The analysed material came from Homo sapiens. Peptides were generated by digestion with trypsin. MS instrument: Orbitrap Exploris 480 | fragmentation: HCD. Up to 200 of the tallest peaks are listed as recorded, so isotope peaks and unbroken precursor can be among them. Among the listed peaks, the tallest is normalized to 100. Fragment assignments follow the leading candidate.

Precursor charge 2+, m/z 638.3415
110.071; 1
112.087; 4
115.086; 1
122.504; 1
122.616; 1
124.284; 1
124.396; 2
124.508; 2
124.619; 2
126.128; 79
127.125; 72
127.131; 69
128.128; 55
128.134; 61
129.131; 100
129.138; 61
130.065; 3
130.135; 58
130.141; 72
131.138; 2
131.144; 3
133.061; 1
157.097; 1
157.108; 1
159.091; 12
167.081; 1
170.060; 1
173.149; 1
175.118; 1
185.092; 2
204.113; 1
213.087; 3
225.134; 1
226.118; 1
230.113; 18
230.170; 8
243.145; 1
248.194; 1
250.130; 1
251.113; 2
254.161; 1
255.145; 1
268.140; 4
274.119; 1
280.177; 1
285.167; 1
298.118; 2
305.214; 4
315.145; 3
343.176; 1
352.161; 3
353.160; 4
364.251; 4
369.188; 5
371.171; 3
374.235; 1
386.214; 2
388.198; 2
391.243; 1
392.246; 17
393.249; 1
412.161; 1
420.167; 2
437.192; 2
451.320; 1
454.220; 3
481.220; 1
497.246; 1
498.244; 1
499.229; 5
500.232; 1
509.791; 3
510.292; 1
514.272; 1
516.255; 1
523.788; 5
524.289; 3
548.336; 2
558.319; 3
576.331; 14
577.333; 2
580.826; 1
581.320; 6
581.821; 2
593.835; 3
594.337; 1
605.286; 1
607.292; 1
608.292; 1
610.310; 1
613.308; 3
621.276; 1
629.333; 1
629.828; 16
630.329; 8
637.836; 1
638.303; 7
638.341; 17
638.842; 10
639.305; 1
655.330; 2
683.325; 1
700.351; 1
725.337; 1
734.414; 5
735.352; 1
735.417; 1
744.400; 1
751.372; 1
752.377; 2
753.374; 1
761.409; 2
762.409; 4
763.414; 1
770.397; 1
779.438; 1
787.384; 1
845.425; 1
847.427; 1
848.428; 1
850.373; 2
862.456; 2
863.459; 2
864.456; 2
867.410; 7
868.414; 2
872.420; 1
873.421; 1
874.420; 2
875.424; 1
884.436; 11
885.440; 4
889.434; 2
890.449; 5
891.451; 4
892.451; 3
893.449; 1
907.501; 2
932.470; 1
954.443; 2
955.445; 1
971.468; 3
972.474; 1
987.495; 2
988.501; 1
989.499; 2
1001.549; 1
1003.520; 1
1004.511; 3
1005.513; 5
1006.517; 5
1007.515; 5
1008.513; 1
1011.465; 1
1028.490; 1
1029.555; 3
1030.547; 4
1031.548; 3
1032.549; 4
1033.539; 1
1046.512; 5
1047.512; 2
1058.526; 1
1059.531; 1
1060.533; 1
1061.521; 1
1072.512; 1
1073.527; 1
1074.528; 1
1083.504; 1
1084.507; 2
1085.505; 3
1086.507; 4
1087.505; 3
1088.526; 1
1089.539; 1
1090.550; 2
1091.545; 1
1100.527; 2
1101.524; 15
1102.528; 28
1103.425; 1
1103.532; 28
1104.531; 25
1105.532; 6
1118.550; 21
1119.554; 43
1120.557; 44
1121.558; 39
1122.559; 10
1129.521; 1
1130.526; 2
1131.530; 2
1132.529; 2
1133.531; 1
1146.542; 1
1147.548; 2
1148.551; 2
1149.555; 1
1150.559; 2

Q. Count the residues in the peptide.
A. 8 residues.

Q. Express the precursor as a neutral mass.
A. 1274.668 Da. Working: subtract the proton mass 1.00728 from the m/z, then multiply by 2.

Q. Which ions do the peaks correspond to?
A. 230.113 y2 +PN, 386.214 y3 +R, 514.272 y4 +Q, 700.351 y5 +W, 787.384 y6 +S, 884.436 y7 +P, 392.246 b1 +(+304.21)-S, 576.331 b3 +PS, 762.409 b4 +W, 523.788 b6^2 +QR, 213.087 y2-NH3, 369.188 y3-NH3, 497.246 y4-NH3, 683.325 y5-NH3, 867.410 y7-NH3, 558.319 b3-H2O, 744.400 b4-H2O, 364.251 a1, 548.336 a3, 734.414 a4, 629.333 precursor-H2O^2, 629.828 precursor-NH3^2, 638.341 precursor^2, 353.160 internal-PSW-H2O, 371.171 internal-PSW, 499.229 internal-PSWQ, 655.330 internal-PSWQR, 752.377 internal-PSWQRP, 112.087 imm R-NH3, 159.091 imm W, 305.214 whole tag, 126.128 reporter ion, 127.125 reporter ion, 127.131 reporter ion, 128.128 reporter ion, 128.134 reporter ion, 129.131 reporter ion, 129.138 reporter ion, 130.135 reporter ion, 130.141 reporter ion, 131.138 reporter ion, 131.144 reporter ion, 393.249 b1 iso1, 500.232 internal-PSWQ iso1, 524.289 b6^2 iso1, 577.333 b3 iso1, 630.329 precursor-NH3^2 iso1, 638.842 precursor^2 iso1, 735.417 a4 iso1, 753.374 internal-PSWQRP iso1, 763.414 b4 iso1, 868.414 y7-NH3 iso1, 885.440 y7 iso1

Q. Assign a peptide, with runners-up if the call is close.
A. (+304.21)-SPSWQRPN, 98%

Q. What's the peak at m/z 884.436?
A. m/z: 884.436 | Ion: y7 | Description: the last 7 residues (PSWQRPN), charge 1+

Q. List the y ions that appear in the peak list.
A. y2, y3, y4, y5, y6 and y7.

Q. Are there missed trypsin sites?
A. No, none.